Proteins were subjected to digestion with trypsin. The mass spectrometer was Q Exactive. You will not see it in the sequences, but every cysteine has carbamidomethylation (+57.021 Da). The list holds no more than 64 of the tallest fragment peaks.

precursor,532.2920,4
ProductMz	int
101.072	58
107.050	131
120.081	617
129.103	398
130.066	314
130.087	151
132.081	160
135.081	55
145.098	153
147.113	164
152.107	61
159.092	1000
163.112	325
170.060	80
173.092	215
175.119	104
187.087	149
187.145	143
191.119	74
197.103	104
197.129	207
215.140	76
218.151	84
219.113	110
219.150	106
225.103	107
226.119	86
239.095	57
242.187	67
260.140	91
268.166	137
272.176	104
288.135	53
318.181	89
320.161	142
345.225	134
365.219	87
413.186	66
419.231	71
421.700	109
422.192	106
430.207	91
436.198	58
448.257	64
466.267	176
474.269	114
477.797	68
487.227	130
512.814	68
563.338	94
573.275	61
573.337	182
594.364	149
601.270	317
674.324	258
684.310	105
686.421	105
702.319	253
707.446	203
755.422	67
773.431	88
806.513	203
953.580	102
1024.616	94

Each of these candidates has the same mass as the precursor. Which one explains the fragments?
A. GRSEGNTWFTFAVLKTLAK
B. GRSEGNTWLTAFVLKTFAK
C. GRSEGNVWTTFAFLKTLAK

Option B. In terms of matched b and y ions, the counts are 6 for A, 15 for B and 5 for C.

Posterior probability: 99%
Matched peaks:
147.113,y1
218.151,y2
365.219,y3
466.267,y4
594.364,y5
707.446,y6
806.513,y7
953.580,y8
1024.616,y9
512.814,y9^2+
563.338,y10^2+
430.207,b4
487.227,b5
601.270,b6
702.319,b7
129.103,y1-18
130.087,y1-17
448.257,y4-18
345.225,y6-18^2+
197.103,b2-17
684.310,b7-18
573.275,a6
674.324,a7
145.098,int(TA-28)
173.092,int(TA)
187.145,int(LT-28)
191.119,int(AF-28)
197.129,int(LT-18)
215.140,int(LT)
219.113,int(AF)
242.187,int(LK)
260.140,int(TW-28)
288.135,int(TW)
318.181,int(AFV)
320.161,int(TAF)
419.231,int(TAFV)
120.081,immonium F
159.092,immonium W